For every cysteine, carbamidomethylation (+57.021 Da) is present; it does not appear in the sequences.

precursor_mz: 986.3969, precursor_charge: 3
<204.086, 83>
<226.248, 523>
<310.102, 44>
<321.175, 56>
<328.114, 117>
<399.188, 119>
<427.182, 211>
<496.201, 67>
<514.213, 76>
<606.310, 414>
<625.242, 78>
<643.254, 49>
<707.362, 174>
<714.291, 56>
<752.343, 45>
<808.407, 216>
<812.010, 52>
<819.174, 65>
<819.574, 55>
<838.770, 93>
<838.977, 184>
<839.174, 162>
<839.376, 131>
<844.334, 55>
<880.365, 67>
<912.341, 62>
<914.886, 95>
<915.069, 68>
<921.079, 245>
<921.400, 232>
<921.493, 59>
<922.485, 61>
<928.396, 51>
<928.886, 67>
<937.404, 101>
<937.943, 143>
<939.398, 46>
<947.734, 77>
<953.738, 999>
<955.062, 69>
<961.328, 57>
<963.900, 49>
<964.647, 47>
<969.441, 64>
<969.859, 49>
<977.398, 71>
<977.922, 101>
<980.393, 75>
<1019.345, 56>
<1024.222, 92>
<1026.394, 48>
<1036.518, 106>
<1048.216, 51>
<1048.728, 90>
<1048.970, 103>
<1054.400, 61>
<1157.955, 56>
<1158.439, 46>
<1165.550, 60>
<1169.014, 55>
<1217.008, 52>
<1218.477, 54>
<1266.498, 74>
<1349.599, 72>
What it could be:
* [-17.0265]-QSEVSEAEEKS[+79.9663]DKS[+79.9663]DEDLTTPSTSSK: 99%
Mods: cyclisation to pyroglutamate on the N-terminus, phosphorylation on S11 and phosphorylation on S14
Monoisotopic mass: 2956.1635 Da
Precursor mass error: +1.8 ppm
Share of listed intensity explained: 48%
Cleavages seen: 12 of 25
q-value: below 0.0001
Measured neutral mass: 2956.169 Da
Peak identities:
321.175,y3
606.310,y6
707.362,y7
808.407,y8
921.493,y9
1036.518,y10
1165.550,y11
1157.955,y20(2+)
328.114,b3
427.182,b4
514.213,b5
643.254,b6
714.291,b7
961.328,b16(2+)
1349.599,y13-H3PO4
880.365,y16-H3PO4(2+)
1217.008,y22-H3PO4(2+)
310.102,b3-H2O
496.201,b5-H2O
625.242,b6-H2O
912.341,b16-H3PO4(2+)
969.859,b17-H3PO4(2+)
1026.394,b18-H3PO4(2+)
399.188,a4
953.738,p-H3PO4(3+)
980.393,p-H2O(3+)

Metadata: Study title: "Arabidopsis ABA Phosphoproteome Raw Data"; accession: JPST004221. The sample was prepared from Arabidopsis thaliana. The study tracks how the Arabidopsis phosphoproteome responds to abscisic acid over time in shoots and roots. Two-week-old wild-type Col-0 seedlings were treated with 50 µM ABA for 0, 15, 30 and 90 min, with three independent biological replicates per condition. Experimental condition: strain: Col-0; genotype: wild type; material: shoot; treatment: abscisic acid (ABA); dose: 50 µM; time: 90 min; extract: phosphopeptide enrichment (HAMMOC). The proteins underwent trypsin digestion. The fragmentation method was HCD, and the measurements were made on Q Exactive.